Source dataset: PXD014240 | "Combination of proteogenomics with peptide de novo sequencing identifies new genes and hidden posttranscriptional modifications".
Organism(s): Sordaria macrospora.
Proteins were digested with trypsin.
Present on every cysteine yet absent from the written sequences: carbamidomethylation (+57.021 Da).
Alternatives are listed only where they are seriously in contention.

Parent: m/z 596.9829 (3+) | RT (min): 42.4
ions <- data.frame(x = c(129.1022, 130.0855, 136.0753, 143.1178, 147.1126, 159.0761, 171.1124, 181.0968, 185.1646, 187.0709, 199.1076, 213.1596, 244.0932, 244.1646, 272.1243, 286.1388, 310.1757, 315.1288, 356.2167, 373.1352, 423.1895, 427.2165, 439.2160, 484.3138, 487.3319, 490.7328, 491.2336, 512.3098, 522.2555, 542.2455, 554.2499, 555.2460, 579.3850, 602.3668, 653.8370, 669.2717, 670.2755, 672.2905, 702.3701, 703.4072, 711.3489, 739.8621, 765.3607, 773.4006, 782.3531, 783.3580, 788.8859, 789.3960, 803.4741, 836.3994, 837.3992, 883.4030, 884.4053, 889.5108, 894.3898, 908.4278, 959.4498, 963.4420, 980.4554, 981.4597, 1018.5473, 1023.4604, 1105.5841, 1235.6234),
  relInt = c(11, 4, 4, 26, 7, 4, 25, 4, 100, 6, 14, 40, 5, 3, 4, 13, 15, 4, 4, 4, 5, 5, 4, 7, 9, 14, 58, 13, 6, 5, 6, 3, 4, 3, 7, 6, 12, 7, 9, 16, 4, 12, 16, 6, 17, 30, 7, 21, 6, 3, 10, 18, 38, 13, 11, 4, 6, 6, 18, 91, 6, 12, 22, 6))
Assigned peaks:
147.1126	y_1 +K
487.3319	y_4 +ALR
602.3668	y_5 +D
703.4072	y_6 +T
889.5108	y_8 +SV
1018.5473	y_9 +E
1105.5841	y_10 +S
788.8859	y_15(2+)
213.1596	b_2 +VI
129.1022	y_1-H2O
130.0855	y_1-NH3
185.1646	a_2
244.0932	int. GDA
272.1243	int. VGD
373.1352	int. GDAE
Likeliest peptide: VIVGDAESESVTDALRK
Probability correct: 99%
Mods: none | Molecular formula: C75H129N21O29 | Calculated monoisotopic mass: 1787.9265 Da | Source protein: Elongation factor 3 (SMACR_03040, A0A8S8ZNZ7) | Residues: 400-416 | Taxon: Sordaria macrospora | Residues the ladder does not order: V1-I2, V3-E7, S10-V11, A14-R16